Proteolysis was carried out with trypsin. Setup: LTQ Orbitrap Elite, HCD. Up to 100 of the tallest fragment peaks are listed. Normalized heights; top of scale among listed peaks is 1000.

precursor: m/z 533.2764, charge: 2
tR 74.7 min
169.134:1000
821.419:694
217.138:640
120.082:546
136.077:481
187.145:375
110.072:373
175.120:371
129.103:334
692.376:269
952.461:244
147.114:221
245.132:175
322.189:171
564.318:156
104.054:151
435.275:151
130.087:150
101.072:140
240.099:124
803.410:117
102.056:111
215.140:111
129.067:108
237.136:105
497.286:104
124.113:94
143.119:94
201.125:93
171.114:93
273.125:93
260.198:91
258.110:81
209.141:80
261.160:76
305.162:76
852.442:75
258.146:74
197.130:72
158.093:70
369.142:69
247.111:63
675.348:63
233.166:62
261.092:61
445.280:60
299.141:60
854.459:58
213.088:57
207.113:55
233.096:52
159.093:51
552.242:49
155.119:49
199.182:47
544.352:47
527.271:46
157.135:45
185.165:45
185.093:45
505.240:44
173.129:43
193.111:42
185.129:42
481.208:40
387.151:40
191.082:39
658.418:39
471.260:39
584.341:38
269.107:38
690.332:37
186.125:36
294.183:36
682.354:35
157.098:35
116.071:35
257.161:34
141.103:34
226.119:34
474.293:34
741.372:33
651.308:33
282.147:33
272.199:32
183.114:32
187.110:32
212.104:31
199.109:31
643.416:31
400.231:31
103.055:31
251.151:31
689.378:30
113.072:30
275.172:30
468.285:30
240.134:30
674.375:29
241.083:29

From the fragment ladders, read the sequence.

The neutral mass of the precursor (m/z 533.2764, 2+) is 1064.538 Da.

Here is the y series, read from the C-terminus and starting from water plus a proton (19.018):
y1 175.120: +156.102 = R
y2 322.189: +147.069 = F
y3 435.275: +113.086 = L/I
y4 564.318: +129.043 = E
y5 692.376: +128.058 = Q
y6 821.419: +129.043 = E
y7 952.461: +131.042 = M
Remainder from the last y ion to MH+: 113.08 = L/I

Calculated mass 1064.532 Da; matched peptide LMEQEIFR. The mass differences alone cannot distinguish L from I.

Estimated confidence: confident, 99%
Assigned peaks:
101.072,immonium Q
102.056,immonium E
104.054,immonium M
120.082,immonium F
158.093,y(1)-NH3
175.120,y(1)
217.138,a(2)
245.132,b(2)
305.162,y(2)-NH3
322.189,y(2)
369.142,EQE-H2O internal
387.151,EQE internal
435.275,y(3)
564.318,y(4)
675.348,y(5)-NH3
692.376,y(5)
803.410,y(6)-H2O
821.419,y(6)
952.461,y(7)